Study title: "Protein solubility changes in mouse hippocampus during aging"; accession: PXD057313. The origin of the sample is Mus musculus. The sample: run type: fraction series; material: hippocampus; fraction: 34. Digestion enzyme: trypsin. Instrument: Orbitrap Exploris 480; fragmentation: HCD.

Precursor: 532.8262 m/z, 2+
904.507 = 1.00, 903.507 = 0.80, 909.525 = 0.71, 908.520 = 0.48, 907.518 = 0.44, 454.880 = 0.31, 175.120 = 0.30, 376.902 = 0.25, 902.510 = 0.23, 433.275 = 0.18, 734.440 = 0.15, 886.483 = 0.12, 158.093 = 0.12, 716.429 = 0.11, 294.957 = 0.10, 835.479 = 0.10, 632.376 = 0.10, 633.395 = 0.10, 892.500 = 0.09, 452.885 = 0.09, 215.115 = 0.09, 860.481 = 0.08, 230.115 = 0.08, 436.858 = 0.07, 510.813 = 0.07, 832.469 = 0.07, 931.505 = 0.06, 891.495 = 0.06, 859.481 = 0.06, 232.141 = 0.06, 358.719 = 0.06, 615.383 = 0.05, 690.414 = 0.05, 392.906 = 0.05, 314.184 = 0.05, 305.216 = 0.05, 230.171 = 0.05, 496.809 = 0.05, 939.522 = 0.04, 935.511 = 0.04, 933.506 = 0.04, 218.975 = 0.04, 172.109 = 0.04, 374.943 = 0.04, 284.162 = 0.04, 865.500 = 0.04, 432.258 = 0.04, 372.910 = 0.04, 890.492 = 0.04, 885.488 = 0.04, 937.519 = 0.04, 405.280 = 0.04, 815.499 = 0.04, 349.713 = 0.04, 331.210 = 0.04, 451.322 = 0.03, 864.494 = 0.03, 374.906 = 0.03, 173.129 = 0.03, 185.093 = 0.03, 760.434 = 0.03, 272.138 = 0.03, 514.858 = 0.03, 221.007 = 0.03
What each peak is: y1 +R at 175.12 | y2 +G at 232.14 | y3 +V at 331.21 | y4 +T at 432.26 | y6 +VT at 632.38 | b1 +[TMTpro]-Q at 433.28 | b3 +VT at 633.40 | b4 +T at 734.44 | y1-NH3 at 158.09 | y2-NH3 at 215.12 | y3-NH3 at 314.18 | b3-H2O at 615.38 | b4-H2O at 716.43 | b5-H2O at 815.50 | a1 at 405.28 | tag ion at 305.22
Shortlist:
#1 [TMTpro]-QVTTVGR	0.95
PTMs: a TMTpro tag on the N-terminus
Chemical formula: C39[13C]7H82N12[15N]2O14
Calculated monoisotopic mass: 1063.6310 Da
Precursor mass error: +6.4 ppm
Cleavages seen: 5 of 6
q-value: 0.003
From protein: Large neutral amino acids transporter small subunit 4 (Slc43a2, Q8CGA3)
Organism: Mus musculus
Neutral mass: 1063.638 Da